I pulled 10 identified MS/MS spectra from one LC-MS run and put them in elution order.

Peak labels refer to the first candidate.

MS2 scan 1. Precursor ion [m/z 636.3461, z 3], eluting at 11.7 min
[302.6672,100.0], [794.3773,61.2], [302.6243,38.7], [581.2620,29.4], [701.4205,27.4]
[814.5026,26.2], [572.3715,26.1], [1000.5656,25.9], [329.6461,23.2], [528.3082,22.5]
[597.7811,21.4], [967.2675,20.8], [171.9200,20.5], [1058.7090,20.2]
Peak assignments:
* 572.37 = y5
* 701.42 = y6
* 814.50 = y7
* 1000.57 = y9
* 581.26 = b5
* 794.38 = b7
Suggested sequence: LHSQDVNIGELEAQLLK
Confidence: strong
Other contenders: -
Elemental formula: C83H139N23O28 | Calculated mass: 1906.0160 Da | Share of listed intensity explained: 42% | Organism: Echinococcus multilocularis

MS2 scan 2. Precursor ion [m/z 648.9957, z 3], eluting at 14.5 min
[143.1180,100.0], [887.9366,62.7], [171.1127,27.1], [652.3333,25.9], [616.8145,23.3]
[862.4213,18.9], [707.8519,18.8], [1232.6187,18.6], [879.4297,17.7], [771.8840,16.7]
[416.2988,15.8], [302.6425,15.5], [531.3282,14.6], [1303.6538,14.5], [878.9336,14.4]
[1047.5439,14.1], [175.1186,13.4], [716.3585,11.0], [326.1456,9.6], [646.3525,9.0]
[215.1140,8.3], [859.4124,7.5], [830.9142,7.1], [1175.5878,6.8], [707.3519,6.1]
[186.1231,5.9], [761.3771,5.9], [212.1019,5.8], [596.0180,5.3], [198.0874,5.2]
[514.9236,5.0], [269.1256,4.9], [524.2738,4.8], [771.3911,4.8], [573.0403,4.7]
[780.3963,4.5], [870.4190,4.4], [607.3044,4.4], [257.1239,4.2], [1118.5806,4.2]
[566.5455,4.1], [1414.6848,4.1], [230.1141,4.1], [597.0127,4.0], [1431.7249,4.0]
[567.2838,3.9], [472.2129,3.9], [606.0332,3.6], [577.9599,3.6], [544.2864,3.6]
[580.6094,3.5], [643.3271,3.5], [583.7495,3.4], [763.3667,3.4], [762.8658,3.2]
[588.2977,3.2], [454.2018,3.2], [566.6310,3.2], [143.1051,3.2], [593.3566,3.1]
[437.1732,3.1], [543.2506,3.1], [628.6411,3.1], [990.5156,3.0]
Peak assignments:
* 175.12 = y1
* 416.30 = y3
* 531.33 = y4
* 646.35 = y5
* 761.38 = y6
* 862.42 = y7
* 990.52 = y8
* 1047.54 = y9
* 524.27 = y9++
* 1118.58 = y10
* 1175.59 = y11
* 588.30 = y11++
* 1232.62 = y12
* 616.81 = y12++
* 1303.65 = y13
* 652.33 = y13++
* 1431.72 = y14
* 716.36 = y14++
* 780.40 = y15++
* 830.91 = y16++
* 859.41 = y17++
* 887.94 = y18++
* 171.11 = b2
* 1414.68 = y14-NH3
* 707.35 = y14-H2O++
* 707.85 = y14-NH3++
* 771.39 = y15-H2O++
* 771.88 = y15-NH3++
* 878.93 = y18-H2O++
* 879.43 = y18-NH3++
* 143.12 = a2
* 643.33 = precursor-NH3+++
* 186.12 = GK internal
* 212.10 = TQ-H2O internal
* 230.11 = TQ internal
* 257.12 = QQ internal
Suggested sequence: AVGGTQQAGGAGKTDDDKIR
Confidence: very strong
Other contenders: -
Elemental formula: C78H133N27O31 | Calculated mass: 1943.9661 Da | Share of listed intensity explained: 80% | Organism: Echinococcus multilocularis

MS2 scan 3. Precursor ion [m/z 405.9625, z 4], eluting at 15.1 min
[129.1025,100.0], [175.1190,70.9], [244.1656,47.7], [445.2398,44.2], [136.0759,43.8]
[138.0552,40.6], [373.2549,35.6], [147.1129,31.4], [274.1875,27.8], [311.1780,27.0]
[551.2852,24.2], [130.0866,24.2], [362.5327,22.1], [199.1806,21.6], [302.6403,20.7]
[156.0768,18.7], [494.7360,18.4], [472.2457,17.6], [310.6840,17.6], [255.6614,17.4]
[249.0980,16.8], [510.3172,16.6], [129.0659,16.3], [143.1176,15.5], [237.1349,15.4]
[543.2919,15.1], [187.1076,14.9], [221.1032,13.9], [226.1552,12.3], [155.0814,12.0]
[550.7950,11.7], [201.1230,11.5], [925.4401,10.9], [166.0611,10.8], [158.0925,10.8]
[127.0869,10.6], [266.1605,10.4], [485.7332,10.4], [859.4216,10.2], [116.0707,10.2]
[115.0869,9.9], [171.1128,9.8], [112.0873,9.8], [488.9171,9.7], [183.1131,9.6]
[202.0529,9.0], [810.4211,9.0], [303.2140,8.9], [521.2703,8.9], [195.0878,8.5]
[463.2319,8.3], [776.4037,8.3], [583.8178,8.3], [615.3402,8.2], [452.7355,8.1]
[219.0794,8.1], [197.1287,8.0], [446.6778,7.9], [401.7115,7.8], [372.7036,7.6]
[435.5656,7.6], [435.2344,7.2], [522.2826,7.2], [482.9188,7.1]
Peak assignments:
* 175.12 = y1
* 274.19 = y2
* 373.25 = y3
* 510.32 = y4
* 255.66 = y4++
* 810.42 = y7
* 925.44 = y8
* 463.23 = y8++
* 583.82 = y10++
* 435.23 = y11+++
* 219.08 = b2
* 158.09 = y1-NH3
* 311.18 = y5-NH3++
* 155.08 = b2-CH4SO
* 401.71 = precursor-NH3++++
* 112.09 = imm R-NH3
* 435.57 = y11+++ iso1
Suggested sequence: AM(ox)VHKLDGDQHVVR
Confidence: very strong
Other contenders: -
Elemental formula: C68H113N23O21S | Calculated mass: 1619.8202 Da | Share of listed intensity explained: 26% | Organism: Echinococcus multilocularis

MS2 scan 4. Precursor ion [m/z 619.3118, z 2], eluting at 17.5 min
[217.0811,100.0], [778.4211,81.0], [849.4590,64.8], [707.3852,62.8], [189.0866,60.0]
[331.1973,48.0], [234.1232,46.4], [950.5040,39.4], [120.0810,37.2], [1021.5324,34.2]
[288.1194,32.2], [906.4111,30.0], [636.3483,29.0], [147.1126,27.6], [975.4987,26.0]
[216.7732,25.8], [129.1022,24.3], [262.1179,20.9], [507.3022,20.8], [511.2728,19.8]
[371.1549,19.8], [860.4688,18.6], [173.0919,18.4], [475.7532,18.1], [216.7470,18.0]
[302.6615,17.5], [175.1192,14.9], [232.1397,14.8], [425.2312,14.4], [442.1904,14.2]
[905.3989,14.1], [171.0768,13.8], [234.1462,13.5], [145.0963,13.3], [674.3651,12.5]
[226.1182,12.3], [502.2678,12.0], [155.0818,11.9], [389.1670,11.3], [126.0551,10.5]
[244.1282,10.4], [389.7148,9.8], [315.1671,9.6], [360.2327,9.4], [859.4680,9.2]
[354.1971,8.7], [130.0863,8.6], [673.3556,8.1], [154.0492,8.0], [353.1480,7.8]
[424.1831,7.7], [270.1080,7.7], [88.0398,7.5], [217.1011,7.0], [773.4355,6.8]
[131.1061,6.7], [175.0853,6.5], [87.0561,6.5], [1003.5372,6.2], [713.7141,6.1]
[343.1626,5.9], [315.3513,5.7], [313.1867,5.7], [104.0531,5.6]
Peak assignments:
* 175.12 = y1
* 232.14 = y2
* 360.23 = y3
* 507.30 = y4
* 636.35 = y5
* 707.39 = y6
* 354.20 = y6++
* 778.42 = y7
* 389.71 = y7++
* 849.46 = y8
* 425.23 = y8++
* 950.50 = y9
* 475.75 = y9++
* 1021.53 = y10
* 511.27 = y10++
* 217.08 = b2
* 288.12 = b3
* 389.17 = b4
* 1003.54 = y10-H2O
* 502.27 = y10-H2O++
* 270.11 = b3-H2O
* 371.15 = b4-H2O
* 442.19 = b5-H2O
* 189.09 = a2
* 145.10 = AT-CO internal
* 155.08 = AT-H2O internal
* 173.09 = AT internal
* 226.12 = ATA-H2O internal
* 244.13 = ATA internal
* 315.17 = ATAA internal
* 343.16 = AAAE internal
* 120.08 = imm F
Suggested sequence: SEATAAAEFKGR
Confidence: very strong
Other contenders: -
Elemental formula: C52H84N16O19 | Calculated mass: 1236.6099 Da | Share of listed intensity explained: 63%

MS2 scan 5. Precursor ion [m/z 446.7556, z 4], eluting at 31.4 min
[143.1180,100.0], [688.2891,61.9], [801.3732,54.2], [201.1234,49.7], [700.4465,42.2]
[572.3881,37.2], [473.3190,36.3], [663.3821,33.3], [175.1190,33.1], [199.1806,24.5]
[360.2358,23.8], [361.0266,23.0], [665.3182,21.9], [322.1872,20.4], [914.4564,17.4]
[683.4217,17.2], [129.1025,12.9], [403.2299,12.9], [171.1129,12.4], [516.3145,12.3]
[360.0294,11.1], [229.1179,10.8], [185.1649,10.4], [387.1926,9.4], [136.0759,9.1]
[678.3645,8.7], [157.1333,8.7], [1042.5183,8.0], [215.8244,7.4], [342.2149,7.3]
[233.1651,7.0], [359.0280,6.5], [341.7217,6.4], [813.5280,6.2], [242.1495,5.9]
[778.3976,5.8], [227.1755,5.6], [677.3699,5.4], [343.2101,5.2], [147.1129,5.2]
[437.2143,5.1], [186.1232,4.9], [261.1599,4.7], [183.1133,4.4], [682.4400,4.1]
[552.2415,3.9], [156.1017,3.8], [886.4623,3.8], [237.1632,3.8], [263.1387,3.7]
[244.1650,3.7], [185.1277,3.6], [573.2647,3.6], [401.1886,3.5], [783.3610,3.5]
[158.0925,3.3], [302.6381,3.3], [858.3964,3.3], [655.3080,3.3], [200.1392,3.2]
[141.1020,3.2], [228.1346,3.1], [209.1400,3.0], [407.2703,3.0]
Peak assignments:
* 175.12 = y1
* 360.24 = y3
* 473.32 = y4
* 237.16 = y4++
* 572.39 = y5
* 700.45 = y6
* 813.53 = y7
* 407.27 = y7++
* 171.11 = b2
* 228.13 = b3
* 858.40 = b8
* 158.09 = y1-NH3
* 343.21 = y3-NH3
* 683.42 = y6-NH3
* 342.21 = y6-NH3++
* 143.12 = a2
* 200.14 = a3
Suggested sequence: GLGTREEDIIQVIGKR
Confidence: very strong
Other contenders: -
Elemental formula: C76H134N24O25 | Calculated mass: 1782.9952 Da | Share of listed intensity explained: 38% | Organism: Echinococcus multilocularis

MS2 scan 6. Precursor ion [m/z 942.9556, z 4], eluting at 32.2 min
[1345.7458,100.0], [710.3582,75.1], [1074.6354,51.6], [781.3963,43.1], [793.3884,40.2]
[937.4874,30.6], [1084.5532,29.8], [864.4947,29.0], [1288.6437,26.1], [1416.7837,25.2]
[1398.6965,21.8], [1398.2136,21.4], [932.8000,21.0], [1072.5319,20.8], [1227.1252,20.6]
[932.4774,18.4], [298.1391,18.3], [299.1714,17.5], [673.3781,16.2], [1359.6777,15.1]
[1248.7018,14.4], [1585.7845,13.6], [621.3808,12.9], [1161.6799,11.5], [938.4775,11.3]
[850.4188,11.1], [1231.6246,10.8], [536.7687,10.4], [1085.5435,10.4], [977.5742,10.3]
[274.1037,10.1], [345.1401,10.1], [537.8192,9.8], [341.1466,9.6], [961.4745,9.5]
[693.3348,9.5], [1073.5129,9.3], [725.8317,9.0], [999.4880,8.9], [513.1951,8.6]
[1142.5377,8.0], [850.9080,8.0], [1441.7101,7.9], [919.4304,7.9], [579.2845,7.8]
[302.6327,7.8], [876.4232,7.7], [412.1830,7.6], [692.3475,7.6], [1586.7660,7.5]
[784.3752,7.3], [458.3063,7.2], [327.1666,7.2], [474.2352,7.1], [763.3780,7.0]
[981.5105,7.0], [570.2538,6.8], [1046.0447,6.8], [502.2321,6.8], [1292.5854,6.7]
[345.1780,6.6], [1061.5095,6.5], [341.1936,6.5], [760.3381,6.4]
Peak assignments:
* 458.31 = y4
* 621.38 = y5
* 864.49 = y8
* 977.57 = y9
* 1074.64 = y10
* 537.82 = y10++
* 1161.68 = y11
* 1248.70 = y12
* 1345.75 = y13
* 673.38 = y13++
* 1416.78 = y14
* 981.51 = y19++
* 1046.04 = y20++
* 1227.13 = y23++
* 1398.21 = y27++
* 932.48 = y27+++
* 1441.71 = y28++
* 961.47 = y28+++
* 999.49 = y29+++
* 345.18 = b4
* 327.17 = b4-H2O
* 570.25 = b7-H2O
* 274.10 = TGD internal
* 345.14 = ATGD internal
Suggested sequence: TAATGDANANSPTGSPHQEDQSSKAPSSPLGSVYLGLR
Confidence: strong
Other contenders: -
Elemental formula: C157H250N48O60 | Calculated mass: 3767.7987 Da | Share of listed intensity explained: 42% | Organism: Echinococcus multilocularis

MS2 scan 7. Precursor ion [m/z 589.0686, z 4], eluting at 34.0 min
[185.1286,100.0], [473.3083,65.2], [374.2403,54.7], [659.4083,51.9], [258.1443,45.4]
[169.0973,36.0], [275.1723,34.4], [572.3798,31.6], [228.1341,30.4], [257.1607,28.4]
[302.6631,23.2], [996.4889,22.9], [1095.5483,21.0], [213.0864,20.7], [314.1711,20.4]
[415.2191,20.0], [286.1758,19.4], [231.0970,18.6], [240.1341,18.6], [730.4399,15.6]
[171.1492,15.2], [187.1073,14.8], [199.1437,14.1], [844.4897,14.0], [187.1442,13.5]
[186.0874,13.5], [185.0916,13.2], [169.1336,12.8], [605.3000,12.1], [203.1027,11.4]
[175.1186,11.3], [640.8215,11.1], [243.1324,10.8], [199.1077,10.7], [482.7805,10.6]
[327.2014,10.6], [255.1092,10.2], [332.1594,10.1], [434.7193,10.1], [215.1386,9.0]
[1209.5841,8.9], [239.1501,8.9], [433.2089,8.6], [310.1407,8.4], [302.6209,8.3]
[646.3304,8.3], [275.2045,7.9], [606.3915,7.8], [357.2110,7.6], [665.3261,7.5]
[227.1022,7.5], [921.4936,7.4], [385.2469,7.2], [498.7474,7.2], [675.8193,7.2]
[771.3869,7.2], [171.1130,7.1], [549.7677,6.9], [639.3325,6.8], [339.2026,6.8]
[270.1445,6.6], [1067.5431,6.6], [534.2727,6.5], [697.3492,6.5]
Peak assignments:
* 275.17 = y2
* 374.24 = y3
* 473.31 = y4
* 572.38 = y5
* 659.41 = y6
* 730.44 = y7
* 844.49 = y8
* 921.49 = y18++
* 185.13 = b2
* 314.17 = b3
* 415.22 = b4
* 257.16 = y2-H2O
* 258.14 = y2-NH3
* 357.21 = y3-NH3
* 286.18 = a3
* 169.10 = PA internal
* 171.11 = TP-CO internal
* 171.15 = VV-CO internal
* 186.09 = NA internal
* 187.11 = SV internal
* 187.14 = TI-CO internal
* 199.11 = TP internal
* 199.14 = VV internal
* 203.10 = ET-CO internal
* 213.09 = ET-H2O internal
* 215.14 = TI internal
* 228.13 = VQ internal
* 231.10 = ET internal
* 243.13 = LE internal
* 270.14 = TPA internal
* 327.20 = VVQ internal
* 332.16 = PAY internal
* 385.25 = SVVV internal
* 433.21 = TPAY internal
Suggested sequence: ALETPAYTIAHNAGVNASVVVQK
Confidence: very strong
Other contenders: -
Elemental formula: C104H169N29O33 | Calculated mass: 2352.2438 Da | Share of listed intensity explained: 72% | Organism: Echinococcus multilocularis

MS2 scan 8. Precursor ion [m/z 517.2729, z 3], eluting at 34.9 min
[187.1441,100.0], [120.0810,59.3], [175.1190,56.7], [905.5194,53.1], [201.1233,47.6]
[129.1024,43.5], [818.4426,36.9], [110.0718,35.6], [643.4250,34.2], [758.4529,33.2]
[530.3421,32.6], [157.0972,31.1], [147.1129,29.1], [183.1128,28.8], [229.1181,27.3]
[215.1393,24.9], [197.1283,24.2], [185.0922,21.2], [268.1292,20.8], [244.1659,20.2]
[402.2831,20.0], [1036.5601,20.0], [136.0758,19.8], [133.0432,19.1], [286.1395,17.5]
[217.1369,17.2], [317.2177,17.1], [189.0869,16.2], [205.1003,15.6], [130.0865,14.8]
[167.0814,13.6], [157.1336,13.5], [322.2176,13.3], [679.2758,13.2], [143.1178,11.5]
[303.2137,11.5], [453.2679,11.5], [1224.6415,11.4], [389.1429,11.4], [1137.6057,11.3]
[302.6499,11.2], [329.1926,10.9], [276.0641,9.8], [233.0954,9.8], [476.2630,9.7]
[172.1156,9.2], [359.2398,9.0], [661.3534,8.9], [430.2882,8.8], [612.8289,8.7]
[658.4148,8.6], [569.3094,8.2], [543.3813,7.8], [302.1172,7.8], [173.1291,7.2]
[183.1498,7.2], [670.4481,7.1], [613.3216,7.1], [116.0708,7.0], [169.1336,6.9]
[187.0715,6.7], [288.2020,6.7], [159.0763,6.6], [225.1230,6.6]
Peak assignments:
* 175.12 = y1
* 303.21 = y2
* 402.28 = y3
* 530.34 = y4
* 643.43 = y5
* 322.22 = y5++
* 758.45 = y6
* 905.52 = y7
* 453.27 = y7++
* 1036.56 = y8
* 1137.61 = y9
* 569.31 = y9++
* 1224.64 = y10
* 612.83 = y10++
* 661.35 = y11++
* 229.12 = b2
* 201.12 = a2
* 268.13 = PST-H2O internal
* 286.14 = PST internal
* 679.28 = PSTMFD internal
* 120.08 = imm F
Suggested sequence: IDPSTMFDIQVKR
Confidence: very strong
Other contenders: -
Elemental formula: C68H112N18O21S | Calculated mass: 1548.7970 Da | Share of listed intensity explained: 41% | Organism: Echinococcus multilocularis

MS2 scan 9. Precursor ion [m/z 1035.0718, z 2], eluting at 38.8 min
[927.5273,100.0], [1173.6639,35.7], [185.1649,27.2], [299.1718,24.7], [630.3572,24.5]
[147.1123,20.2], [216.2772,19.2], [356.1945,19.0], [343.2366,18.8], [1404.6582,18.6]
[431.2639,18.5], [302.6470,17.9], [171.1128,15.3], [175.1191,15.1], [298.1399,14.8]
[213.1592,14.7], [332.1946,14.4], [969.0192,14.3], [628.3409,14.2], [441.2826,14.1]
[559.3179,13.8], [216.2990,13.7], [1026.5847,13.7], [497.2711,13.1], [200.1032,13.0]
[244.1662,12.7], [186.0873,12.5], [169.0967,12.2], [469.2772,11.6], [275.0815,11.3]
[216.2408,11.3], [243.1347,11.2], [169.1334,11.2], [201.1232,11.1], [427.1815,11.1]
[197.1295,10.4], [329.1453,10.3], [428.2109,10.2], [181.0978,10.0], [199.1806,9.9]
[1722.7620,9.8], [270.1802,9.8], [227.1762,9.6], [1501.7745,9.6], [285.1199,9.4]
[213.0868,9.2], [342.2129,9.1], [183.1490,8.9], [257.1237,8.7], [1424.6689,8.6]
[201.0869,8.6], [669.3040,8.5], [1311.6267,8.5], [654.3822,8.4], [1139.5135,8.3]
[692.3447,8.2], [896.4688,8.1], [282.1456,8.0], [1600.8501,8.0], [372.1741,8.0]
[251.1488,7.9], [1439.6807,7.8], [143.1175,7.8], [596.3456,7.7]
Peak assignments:
* 147.11 = y1
* 332.19 = y3
* 431.26 = y4
* 559.32 = y5
* 630.36 = y6
* 927.53 = y9
* 1026.58 = y10
* 1173.66 = y11
* 1501.77 = y14
* 1600.85 = y15
* 171.11 = b2
* 299.17 = b3
* 356.19 = b4
* 469.28 = b5
* 896.47 = b9
* 282.15 = b3-NH3
* 143.12 = a2
* 441.28 = a5
* 257.12 = AQG internal
* 270.18 = GIV internal
* 329.15 = VDN internal
* 428.21 = VDNV internal
* 497.27 = PTVAQ internal
Suggested sequence: VAQGIVDNVFVPTVAQVGQK
Confidence: very strong
Other contenders: -
Elemental formula: C93H153N25O28 | Calculated mass: 2068.1317 Da | Share of listed intensity explained: 46% | Organism: Echinococcus multilocularis

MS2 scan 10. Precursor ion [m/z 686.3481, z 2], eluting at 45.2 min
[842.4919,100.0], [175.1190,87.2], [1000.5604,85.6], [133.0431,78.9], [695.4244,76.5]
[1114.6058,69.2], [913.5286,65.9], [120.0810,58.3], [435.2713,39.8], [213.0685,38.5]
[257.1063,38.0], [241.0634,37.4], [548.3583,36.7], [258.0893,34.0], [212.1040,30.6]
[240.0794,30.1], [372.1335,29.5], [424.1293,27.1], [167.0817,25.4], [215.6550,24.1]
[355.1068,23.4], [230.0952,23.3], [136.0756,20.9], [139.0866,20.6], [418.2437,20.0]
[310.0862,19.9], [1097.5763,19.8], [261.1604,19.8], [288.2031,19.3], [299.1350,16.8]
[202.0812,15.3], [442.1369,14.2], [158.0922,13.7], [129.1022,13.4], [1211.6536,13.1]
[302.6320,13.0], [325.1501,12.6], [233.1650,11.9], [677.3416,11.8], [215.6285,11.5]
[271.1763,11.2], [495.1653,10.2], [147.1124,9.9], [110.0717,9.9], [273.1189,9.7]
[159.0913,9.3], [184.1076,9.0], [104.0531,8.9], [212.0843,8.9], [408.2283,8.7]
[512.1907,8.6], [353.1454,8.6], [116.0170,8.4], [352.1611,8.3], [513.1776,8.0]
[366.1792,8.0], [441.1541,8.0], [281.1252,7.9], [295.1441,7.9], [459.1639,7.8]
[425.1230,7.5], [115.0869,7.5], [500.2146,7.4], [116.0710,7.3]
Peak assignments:
* 175.12 = y1
* 288.20 = y2
* 435.27 = y3
* 548.36 = y4
* 695.42 = y5
* 842.49 = y6
* 913.53 = y7
* 1000.56 = y8
* 1114.61 = y9
* 1211.65 = y10
* 258.09 = b2
* 372.13 = b3
* 459.16 = b4
* 158.09 = y1-NH3
* 271.18 = y2-NH3
* 418.24 = y3-NH3
* 1097.58 = y9-NH3
* 240.08 = b2-H2O
* 355.11 = b3-NH3
* 441.15 = b4-H2O
* 442.14 = b4-NH3
* 512.19 = b5-H2O
* 513.18 = b5-NH3
* 133.04 = a1
* 230.10 = a2
* 677.34 = precursor-H2O++
* 184.11 = PN-CO internal
* 202.08 = NS internal
* 212.10 = PN internal
* 233.17 = FL-CO internal
* 261.16 = FL internal
* 273.12 = NSA internal
* 281.13 = PNS-H2O internal
* 295.14 = FF internal
* 299.14 = PNS internal
* 366.18 = AFF internal
* 408.23 = FFL internal
* 120.08 = imm F
Suggested sequence: C(cam)PNSAFFLFLR
Confidence: very strong
Other contenders: -
Elemental formula: C65H94N16O15S | Calculated mass: 1370.6805 Da | Share of listed intensity explained: 73% | Organism: Echinococcus multilocularis

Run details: Sample from Echinococcus multilocularis. Recorded for this sample: material: metacestode vesicle tissue; method: nanoLC C18, Q Exactive, data-dependent label-free. The protein sample was treated with trypsin for digestion. Fragmentation method: HCD.